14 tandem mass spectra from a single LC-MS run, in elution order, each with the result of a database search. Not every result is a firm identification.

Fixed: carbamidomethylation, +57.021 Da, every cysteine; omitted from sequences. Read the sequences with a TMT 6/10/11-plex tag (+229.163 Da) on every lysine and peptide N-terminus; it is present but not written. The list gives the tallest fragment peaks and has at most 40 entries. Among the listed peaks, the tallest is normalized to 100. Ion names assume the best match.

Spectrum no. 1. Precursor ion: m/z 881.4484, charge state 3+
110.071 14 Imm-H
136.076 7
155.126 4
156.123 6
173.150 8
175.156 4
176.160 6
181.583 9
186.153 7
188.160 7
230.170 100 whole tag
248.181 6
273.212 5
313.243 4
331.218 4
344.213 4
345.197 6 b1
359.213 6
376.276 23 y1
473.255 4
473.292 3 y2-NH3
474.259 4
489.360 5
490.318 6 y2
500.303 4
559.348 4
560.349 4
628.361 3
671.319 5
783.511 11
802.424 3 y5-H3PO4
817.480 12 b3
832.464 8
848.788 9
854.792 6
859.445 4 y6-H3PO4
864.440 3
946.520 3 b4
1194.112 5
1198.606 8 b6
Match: DKDEHDEKGS(ph)NENK at M+1
ID confidence: 99%
Theoretical neutral mass: 2640.3204 Da
Share of listed intensity explained: 53%
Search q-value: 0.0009
From protein: Polyadenylate-binding protein-interacting protein 1, putative (PF3D7_1107300, Q8IIS9)
Position in protein: 325-338

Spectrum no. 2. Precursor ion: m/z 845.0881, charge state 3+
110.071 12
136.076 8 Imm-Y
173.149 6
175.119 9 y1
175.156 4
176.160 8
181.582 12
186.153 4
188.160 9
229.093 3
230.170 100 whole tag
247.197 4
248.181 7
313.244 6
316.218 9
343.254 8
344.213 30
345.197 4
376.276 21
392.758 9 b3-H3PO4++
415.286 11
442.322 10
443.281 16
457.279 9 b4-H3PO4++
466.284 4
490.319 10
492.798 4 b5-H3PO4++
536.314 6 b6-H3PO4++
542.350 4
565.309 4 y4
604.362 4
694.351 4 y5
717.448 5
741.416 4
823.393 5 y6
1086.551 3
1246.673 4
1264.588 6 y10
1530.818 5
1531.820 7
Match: KNT(ph)EASVNNNVEENYLR at M+1
ID confidence: 95%
Theoretical neutral mass: 2531.2423 Da
Share of listed intensity explained: 41%
From protein: Secreted ookinete protein, putative (PF3D7_0108700, Q8I255)
Position in protein: 1035-1051

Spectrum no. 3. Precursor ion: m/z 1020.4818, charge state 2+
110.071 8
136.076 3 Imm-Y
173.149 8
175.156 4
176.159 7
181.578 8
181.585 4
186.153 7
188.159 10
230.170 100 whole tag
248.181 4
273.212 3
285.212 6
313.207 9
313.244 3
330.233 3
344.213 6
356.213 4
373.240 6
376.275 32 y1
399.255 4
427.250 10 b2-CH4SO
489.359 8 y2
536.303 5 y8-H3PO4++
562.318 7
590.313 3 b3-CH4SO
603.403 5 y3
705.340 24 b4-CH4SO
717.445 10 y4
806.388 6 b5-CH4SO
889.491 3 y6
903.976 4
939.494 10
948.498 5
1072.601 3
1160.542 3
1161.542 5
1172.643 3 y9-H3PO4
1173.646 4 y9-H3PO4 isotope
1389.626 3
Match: M(ox)NYDTLS(ph)GDNNIK at M+1
ID confidence: 50%
Not ruled out: M(ox)NYDT(ph)LSGDNNIK at M+1, 25%; M(ox)NY(ph)DTLSGDNNIK at M+1, 15%
From protein: Chorein N-terminal domain-containing protein (PF3D7_0522400, C0H4F8)
Position in protein: 3167-3179

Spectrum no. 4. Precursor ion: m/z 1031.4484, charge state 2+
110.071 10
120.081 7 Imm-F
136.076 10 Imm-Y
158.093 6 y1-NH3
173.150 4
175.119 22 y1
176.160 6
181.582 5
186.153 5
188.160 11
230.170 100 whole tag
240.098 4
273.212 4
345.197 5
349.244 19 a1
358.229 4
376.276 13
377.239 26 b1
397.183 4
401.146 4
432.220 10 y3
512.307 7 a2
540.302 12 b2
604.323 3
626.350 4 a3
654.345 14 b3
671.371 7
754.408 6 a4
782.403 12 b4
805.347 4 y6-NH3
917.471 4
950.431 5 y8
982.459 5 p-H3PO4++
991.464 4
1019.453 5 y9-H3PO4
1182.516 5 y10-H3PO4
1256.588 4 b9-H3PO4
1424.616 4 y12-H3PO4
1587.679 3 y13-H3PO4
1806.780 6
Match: FYNQYS(ph)GANFEQER
ID confidence: 80%

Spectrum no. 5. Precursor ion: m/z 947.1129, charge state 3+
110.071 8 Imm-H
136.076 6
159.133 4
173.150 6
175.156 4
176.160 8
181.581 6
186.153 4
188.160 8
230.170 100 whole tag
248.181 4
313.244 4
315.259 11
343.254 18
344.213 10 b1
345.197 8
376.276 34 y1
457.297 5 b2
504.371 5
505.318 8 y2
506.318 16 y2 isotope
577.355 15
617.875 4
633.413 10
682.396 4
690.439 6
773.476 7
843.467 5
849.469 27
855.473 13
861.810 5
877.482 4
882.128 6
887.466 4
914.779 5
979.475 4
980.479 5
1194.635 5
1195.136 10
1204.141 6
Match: NLHEFIDDKS(ph)T(ph)EGNDEK at M+1
ID confidence: 60%

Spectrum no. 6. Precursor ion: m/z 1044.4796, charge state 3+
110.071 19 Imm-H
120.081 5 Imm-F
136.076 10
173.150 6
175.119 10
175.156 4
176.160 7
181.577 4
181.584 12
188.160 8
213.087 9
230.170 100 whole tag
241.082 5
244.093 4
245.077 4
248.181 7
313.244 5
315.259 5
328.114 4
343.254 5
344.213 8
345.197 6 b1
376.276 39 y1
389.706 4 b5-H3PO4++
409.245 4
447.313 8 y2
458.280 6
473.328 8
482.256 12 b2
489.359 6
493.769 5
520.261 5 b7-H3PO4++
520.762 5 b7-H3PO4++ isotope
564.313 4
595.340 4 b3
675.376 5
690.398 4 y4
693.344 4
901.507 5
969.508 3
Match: DHIS(ph)NFNLDEVESSAQDETNEAK at M+1
ID confidence: 80%

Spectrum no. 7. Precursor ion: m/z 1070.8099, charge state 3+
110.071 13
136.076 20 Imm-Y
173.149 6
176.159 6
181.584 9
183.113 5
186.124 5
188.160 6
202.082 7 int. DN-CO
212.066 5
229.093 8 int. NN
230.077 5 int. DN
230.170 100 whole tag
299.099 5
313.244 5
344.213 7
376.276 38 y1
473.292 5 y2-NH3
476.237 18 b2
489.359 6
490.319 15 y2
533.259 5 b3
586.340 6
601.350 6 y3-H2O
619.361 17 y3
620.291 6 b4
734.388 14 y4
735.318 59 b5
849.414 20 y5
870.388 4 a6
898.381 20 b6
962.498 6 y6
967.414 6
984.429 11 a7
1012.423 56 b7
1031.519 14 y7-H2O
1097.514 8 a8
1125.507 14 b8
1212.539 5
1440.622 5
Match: MN(deam)GSDYNIS(ph)NNVAEDNISIDDENK
ID confidence: 90%
Theoretical neutral mass: 3209.4113 Da
Share of listed intensity explained: 82%
From protein: Bifunctional glucose-6-phosphate 1-dehydrogenase/6-phosphogluconolactonase (GluPho, Q8IKU0)
Position in protein: 460-483

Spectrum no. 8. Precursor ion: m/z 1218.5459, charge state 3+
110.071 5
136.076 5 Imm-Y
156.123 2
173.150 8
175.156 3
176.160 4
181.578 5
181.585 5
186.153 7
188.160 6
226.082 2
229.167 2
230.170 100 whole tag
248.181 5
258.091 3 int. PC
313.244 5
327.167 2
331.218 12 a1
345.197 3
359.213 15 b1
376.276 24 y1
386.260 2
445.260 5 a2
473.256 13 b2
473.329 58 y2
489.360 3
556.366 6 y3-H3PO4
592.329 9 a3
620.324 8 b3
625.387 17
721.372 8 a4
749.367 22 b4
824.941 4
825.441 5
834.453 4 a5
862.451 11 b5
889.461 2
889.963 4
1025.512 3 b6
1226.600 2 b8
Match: ENFELYSNKTEPCPT(ph)QNNQS(ph)T(ph)PK
ID confidence: 25%
Not ruled out: ENFELYSNKT(ph)EPCPTQNNQS(ph)T(ph)PK, 25%; ENFELYS(ph)NKTEPCPTQNNQS(ph)T(ph)PK, 10%; ENFELYSNKT(ph)EPCPT(ph)QNNQST(ph)PK, 10%

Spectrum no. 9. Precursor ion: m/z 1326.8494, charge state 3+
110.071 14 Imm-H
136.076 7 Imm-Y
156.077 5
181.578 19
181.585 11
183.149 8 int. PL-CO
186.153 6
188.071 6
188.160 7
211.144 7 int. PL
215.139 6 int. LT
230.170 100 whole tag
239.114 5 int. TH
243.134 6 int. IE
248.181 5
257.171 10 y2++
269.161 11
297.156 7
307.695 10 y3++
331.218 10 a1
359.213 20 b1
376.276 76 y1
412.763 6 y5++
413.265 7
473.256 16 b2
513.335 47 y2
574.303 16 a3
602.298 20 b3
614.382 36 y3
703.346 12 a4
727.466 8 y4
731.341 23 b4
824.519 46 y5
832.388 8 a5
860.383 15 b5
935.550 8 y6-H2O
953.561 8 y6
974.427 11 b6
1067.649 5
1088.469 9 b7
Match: ENEEENNS(ph)DDDDDNDS(ph)YNS(ph)IEIEPLTHK
ID confidence: 35%
Not ruled out: ENEEENNS(ph)DDDDDNDSY(ph)NS(ph)IEIEPLTHK, 20%; ENEEENNS(ph)DDDDDNDS(ph)Y(ph)NSIEIEPLTHK, 15%; ENEEENNSDDDDDNDS(ph)Y(ph)NS(ph)IEIEPLTHK, 10%
From protein: Bromodomain protein, putative (PF3D7_0110500, Q8I240)
Position in protein: 665-692

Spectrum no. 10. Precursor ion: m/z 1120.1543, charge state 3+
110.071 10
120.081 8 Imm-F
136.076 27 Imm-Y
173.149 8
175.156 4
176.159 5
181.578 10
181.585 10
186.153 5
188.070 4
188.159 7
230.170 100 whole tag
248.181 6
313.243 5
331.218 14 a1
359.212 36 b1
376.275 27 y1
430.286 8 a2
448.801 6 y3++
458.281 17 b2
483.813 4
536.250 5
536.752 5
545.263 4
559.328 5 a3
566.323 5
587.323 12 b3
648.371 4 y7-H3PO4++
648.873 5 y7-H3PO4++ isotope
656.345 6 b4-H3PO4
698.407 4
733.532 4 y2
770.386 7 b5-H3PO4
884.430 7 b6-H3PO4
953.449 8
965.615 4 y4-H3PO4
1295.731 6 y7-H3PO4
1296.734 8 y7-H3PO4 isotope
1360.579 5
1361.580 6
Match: EVES(ph)NNS(ph)YEDYFVTNDS(ph)YKK
ID confidence: 30%
Not ruled out: EVES(ph)NNSYEDY(ph)FVTNDS(ph)YKK, 20%; EVES(ph)NNSY(ph)EDYFVTNDS(ph)YKK, 20%; EVES(ph)NNS(ph)YEDYFVT(ph)NDSYKK, 5%

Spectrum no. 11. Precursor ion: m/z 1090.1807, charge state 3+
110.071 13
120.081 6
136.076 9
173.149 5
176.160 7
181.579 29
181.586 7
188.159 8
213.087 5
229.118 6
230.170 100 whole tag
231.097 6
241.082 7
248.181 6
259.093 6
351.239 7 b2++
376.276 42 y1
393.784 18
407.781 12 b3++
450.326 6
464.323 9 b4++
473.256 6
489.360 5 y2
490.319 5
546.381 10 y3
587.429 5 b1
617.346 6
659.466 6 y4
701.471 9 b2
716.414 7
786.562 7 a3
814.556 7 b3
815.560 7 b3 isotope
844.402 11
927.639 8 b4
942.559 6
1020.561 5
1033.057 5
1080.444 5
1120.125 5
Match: KNILPS(ph)DSS(ph)EDLDDDDDDLGLK at M+2
ID confidence: 30%
Not ruled out: KNILPS(ph)DS(ph)SEDLDDDDDDLGLK at M+2, 30%; KNILPSDS(ph)S(ph)EDLDDDDDDLGLK at M+2, 25%
From protein: Transcription initiation factor IIF subunit alpha (PF3D7_1447200, Q8IL00)
Position in protein: 189-210

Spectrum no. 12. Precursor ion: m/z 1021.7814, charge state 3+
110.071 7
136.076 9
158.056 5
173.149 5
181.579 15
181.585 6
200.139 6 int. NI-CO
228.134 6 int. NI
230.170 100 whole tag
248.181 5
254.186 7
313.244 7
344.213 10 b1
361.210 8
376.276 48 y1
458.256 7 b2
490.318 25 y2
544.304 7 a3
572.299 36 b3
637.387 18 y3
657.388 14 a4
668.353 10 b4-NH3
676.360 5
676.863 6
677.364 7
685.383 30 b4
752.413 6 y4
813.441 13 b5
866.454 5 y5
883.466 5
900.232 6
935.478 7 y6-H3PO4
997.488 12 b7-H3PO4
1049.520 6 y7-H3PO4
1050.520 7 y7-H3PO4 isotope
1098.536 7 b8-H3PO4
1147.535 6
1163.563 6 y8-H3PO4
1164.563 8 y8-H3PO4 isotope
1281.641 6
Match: NNNIQS(ph)DTLS(ph)VNINNS(ph)NDFNK
ID confidence: 85%
Not ruled out: NNNIQSDT(ph)LS(ph)VNINNS(ph)NDFNK, 10%
Theoretical neutral mass: 3062.3191 Da
Share of listed intensity explained: 77%
From protein: Basal complex transmembrane protein 1 (PF3D7_0611600, C6KSW1)
Position in protein: 7-27

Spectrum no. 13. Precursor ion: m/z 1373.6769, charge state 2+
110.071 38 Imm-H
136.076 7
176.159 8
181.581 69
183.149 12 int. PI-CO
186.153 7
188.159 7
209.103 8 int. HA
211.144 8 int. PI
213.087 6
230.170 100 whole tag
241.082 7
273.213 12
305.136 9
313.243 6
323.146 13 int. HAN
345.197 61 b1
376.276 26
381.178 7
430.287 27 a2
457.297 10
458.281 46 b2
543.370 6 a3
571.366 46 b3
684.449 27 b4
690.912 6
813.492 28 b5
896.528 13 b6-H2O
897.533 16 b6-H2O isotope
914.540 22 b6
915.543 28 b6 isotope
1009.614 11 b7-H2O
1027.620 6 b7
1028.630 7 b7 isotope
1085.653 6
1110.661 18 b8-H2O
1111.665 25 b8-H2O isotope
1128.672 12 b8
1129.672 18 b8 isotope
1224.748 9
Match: DIIIETITIHANPIAEEES(ph)VDN at M+1
ID confidence: 85%
Theoretical neutral mass: 2744.3360 Da
Share of listed intensity explained: 75%
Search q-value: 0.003
From protein: Peptidyl-prolyl cis-trans isomerase (PF3D7_1116300, Q8IIK3)
Position in protein: 146-167

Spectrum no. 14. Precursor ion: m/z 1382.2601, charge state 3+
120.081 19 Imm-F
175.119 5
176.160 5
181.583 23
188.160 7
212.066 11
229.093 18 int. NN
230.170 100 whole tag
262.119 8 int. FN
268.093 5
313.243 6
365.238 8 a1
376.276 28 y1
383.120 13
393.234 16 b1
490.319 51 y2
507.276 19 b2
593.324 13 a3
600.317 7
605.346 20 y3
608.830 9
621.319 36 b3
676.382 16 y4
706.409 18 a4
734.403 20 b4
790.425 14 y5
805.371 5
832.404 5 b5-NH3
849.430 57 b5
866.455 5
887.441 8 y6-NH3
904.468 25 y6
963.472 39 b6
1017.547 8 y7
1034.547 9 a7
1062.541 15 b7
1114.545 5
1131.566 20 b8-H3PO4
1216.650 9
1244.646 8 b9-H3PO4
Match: YNNIDNVS(ph)IS(ph)S(ph)EDINNETFFNNNINNADNK
ID confidence: 35%
Not ruled out: YNNIDNVS(ph)ISS(ph)EDINNET(ph)FFNNNINNADNK, 30%; YNNIDNVS(ph)IS(ph)SEDINNET(ph)FFNNNINNADNK, 25%; YNNIDNVSIS(ph)S(ph)EDINNET(ph)FFNNNINNADNK, 5%
From protein: Uncharacterized protein (PF3D7_0105600, Q8I285)
Position in protein: 568-597

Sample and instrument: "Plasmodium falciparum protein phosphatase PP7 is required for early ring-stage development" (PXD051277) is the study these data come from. The sample originates from Plasmodium falciparum 3D7. Digested with trypsin. Spectra were recorded on Orbitrap Eclipse using HCD fragmentation.